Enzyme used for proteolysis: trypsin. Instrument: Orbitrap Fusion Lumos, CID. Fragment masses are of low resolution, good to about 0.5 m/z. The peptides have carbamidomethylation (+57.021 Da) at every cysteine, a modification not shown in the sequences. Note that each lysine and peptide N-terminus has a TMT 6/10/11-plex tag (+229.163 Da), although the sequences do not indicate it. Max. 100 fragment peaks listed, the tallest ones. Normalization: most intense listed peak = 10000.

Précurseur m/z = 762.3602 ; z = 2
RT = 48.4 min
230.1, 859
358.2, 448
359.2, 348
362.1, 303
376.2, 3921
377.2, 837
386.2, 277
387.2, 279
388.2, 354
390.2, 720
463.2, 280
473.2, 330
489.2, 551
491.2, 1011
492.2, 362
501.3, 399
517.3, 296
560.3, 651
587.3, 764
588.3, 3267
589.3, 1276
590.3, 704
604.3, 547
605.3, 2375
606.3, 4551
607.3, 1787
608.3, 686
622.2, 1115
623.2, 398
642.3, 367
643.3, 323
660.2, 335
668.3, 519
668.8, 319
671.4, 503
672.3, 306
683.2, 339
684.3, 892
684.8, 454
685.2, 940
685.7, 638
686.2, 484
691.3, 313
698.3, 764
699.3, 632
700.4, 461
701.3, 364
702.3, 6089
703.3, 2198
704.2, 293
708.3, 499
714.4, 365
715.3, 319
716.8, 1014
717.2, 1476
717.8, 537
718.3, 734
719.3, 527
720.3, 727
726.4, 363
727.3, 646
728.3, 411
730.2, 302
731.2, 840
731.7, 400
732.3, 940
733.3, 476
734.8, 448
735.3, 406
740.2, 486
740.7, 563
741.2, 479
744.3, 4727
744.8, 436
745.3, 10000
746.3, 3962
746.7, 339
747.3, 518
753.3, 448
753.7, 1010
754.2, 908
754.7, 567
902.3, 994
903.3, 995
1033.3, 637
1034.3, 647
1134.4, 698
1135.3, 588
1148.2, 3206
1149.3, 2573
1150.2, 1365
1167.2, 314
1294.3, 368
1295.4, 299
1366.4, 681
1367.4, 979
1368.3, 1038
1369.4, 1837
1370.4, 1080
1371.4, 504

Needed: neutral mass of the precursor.
1522.706 Da, calculated as (m/z − 1.00728) × 2.

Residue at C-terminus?
Lysine, symbol K.

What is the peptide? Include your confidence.
CTMHCNDK
Est. probability: 95%
Other contenders: none found

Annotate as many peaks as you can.
358.2: y1-H2O; 362.1: a1; 376.2: y1; 377.2: y1 isotope; 390.2: b1; 463.2: a2; 491.2: b2 or y2; 587.3: y3-H2O; 588.3: y3-NH3; 589.3: y3-NH3 isotope; 605.3: y3; 622.2: b3; 623.2: b3 isotope; 731.2: a4; 754.2: p-NH3²⁺; 902.3: y5; 1134.4: y7; 1135.3: y7 isotope; 1148.2: b7; 1149.3: b7 isotope

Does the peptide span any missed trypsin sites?
Count: 0.

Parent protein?
Protein FAM136A (FAM136A, Q96C01, Homo sapiens), residues 82 to 89.

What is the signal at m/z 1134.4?
m/z: 1134.4 | Ion: y7 | Description: the last 7 residues (TMHCNDK), charge 1+